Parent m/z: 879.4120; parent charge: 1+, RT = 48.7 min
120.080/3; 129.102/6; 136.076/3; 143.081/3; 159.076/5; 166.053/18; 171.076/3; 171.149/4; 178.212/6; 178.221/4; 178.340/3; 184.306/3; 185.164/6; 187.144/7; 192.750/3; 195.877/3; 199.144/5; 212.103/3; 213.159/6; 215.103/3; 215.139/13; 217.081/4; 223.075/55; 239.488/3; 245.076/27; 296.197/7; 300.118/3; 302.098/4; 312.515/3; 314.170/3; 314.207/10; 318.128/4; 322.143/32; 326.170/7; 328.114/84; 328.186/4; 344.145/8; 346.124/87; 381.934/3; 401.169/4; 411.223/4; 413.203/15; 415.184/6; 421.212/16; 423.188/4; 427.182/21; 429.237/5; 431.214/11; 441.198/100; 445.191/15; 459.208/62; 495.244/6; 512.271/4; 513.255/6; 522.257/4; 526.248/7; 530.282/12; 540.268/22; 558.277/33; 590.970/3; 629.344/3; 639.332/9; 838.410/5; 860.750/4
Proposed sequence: DETIVVGM[Oxidation], probability 99%
Elemental formula: C36H62N8O15S; Calculated mass: 878.4055 Da; Error: -0.9 ppm; Share of listed intensity explained: 66%; Bond coverage: 6 of 7; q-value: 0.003; Protein's organism: Homo sapiens
Interpreted peaks:
166.053,y1
223.075,y2
322.143,y3
421.212,y4
245.076,b2
346.124,b3
459.208,b4
558.277,b5
159.076,y2-CH4SO
441.198,b4-H2O
540.268,b5-H2O
639.332,b6-H2O
217.081,a2
318.128,a3
431.214,a4
530.282,a5
171.149,int VV-CO
185.164,int IV-CO
187.144,int TI-CO
199.144,int VV
213.159,int IV
215.139,int TI
296.197,int TIV-H2O
314.207,int TIV

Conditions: The biological material was derived from Homo sapiens. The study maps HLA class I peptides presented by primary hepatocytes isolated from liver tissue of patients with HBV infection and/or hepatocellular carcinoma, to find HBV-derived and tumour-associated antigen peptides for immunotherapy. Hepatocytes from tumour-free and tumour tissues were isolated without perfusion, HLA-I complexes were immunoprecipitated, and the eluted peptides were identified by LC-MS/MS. Sample conditions: extract: HLA-I bound peptides (immunoprecipitation). A protease was not used on the sample before the peptides were measured. Acquisition: HCD on Orbitrap Fusion Lumos.